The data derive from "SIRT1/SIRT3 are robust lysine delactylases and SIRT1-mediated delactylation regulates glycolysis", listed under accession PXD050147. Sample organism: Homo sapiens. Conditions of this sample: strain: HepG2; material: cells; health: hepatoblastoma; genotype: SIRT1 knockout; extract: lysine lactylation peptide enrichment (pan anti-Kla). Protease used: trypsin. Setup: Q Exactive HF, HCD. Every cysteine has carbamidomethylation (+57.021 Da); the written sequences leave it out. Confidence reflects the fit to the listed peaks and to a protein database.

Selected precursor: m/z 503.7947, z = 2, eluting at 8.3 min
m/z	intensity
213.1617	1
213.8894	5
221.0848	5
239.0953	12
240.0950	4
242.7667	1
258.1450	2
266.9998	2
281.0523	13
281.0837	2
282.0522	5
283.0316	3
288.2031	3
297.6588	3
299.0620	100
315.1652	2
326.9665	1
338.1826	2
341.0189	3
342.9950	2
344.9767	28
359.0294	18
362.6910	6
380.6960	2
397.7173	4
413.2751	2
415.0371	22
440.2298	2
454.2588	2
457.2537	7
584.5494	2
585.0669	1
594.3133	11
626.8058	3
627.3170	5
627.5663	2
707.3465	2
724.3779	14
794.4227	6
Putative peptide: VIK[+72.0211]HGPQR 0.40; something unlisted 0.60
Neutral mass: 1005.575 Da
Peak assignments:
* 213.1617 = b2
* 297.6588 = y5^2+
* 397.7173 = y6^2+
* 413.2751 = b3
* 440.2298 = y4-NH3
* 454.2588 = y7^2+
* 457.2537 = y4
* 594.3133 = y5
* 794.4227 = y6